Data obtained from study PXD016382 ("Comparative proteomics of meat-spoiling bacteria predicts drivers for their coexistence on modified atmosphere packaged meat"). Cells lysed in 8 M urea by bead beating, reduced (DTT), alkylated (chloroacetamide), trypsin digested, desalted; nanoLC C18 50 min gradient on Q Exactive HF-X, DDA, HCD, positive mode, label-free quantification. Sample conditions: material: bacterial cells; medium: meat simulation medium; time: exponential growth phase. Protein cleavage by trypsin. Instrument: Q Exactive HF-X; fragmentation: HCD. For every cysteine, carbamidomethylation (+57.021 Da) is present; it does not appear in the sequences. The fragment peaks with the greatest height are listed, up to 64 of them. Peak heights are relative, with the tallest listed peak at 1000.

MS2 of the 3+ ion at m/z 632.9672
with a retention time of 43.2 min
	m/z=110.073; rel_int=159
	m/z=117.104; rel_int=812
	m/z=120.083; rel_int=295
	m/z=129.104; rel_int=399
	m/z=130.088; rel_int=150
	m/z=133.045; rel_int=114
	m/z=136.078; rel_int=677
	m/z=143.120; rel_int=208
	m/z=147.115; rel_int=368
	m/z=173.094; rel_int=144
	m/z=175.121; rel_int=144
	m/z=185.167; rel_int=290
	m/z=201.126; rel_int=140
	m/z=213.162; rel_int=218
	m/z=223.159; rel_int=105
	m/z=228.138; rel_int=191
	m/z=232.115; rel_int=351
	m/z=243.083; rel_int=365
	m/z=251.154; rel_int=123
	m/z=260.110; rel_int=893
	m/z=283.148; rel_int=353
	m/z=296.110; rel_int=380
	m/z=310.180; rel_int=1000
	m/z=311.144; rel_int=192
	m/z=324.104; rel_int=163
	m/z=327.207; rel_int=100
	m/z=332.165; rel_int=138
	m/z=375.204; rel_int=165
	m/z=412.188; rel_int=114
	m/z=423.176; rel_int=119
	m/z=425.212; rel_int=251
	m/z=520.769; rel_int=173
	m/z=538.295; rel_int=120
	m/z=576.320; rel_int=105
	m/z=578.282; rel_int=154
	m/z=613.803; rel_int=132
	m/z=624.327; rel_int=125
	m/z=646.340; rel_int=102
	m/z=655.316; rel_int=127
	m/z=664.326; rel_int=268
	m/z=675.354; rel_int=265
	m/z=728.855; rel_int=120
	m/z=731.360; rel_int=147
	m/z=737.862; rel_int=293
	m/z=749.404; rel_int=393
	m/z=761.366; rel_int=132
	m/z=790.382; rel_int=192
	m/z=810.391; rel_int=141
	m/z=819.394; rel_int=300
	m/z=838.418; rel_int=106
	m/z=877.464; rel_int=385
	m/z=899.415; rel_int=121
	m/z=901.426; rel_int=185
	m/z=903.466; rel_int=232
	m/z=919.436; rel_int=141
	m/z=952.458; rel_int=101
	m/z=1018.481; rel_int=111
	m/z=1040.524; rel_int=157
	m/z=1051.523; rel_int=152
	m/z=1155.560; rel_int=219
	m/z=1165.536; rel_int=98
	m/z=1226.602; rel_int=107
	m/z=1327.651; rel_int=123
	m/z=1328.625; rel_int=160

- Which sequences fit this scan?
  1) VCYFTAN(deam)HIDHIDYK, 99%

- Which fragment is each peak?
  147.12 = y1; 310.18 = y2; 425.21 = y3; 538.30 = y4; 675.35 = y5; 790.38 = y6; 903.47 = y7; 1040.52 = y8; 520.77 = y8++; 1155.56 = y9; 578.28 = y9++; 1226.60 = y10; 613.80 = y10++; 1327.65 = y11; 664.33 = y11++; 737.86 = y12++; 819.39 = y13++; 899.42 = y14++; 260.11 = b2; 423.18 = b3; 129.10 = y1-H2O; 130.09 = y1-NH3; 655.32 = y11-H2O++; 728.86 = y12-H2O++; 810.39 = y13-H2O++; 232.12 = a2; 173.09 = int TA; 223.16 = int HI-CO; 251.15 = int HI; 283.15 = int YF-CO; 296.11 = int CY-CO; 311.14 = int YF; 324.10 = int CY; 110.07 = imm(H); 120.08 = imm(F); 133.05 = imm(C(cam)); 136.08 = imm(Y)

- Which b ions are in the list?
  b2 and b3.